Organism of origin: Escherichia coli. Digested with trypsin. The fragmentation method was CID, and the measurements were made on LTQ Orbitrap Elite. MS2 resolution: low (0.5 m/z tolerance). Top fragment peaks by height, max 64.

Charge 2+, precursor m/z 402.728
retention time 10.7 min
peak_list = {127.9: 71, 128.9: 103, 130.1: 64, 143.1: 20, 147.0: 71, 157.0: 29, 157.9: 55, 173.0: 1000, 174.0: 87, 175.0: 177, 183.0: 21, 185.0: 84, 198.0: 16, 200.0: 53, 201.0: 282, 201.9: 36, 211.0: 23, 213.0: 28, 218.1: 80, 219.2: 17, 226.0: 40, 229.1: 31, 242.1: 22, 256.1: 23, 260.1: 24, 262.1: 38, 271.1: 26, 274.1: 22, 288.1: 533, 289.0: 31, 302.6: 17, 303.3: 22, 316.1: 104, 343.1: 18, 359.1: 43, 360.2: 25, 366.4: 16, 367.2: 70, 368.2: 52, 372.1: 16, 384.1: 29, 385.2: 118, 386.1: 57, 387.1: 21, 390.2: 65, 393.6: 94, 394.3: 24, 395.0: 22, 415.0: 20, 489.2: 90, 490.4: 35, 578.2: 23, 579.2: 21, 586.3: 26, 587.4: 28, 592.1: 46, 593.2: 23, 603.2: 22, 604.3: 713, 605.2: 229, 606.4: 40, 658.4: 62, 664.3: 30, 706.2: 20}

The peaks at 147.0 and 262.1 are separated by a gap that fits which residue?
A gap of 115.1 fits aspartate (D), residue mass 115.0.

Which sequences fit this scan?
SIDVKDK
Certainty: confident, 99%
Alternative assignments: nothing close

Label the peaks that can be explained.
y1: 147.0
a2: 173.0
b2-H2O: 183.0
b2: 201.0
y2: 262.1
a3: 288.1
b3: 316.1
y3-H2O: 372.1
y3: 390.2
precursor-H2O++: 393.6
y4: 489.2
y4 isotope: 490.4
y5-H2O: 586.3
y5: 604.3
y5 isotope: 605.2
b6: 658.4

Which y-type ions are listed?
y1, y2, y3, y4 and y5.

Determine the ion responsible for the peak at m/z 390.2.
The identity of the m/z 390.2 peak is y3: the last 3 residues (KDK), charge 1+.

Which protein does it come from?
Galactofuranose-binding protein YtfQ (ytfQ, P39325), residues 113 to 119.

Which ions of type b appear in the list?
b2, b3 and b6.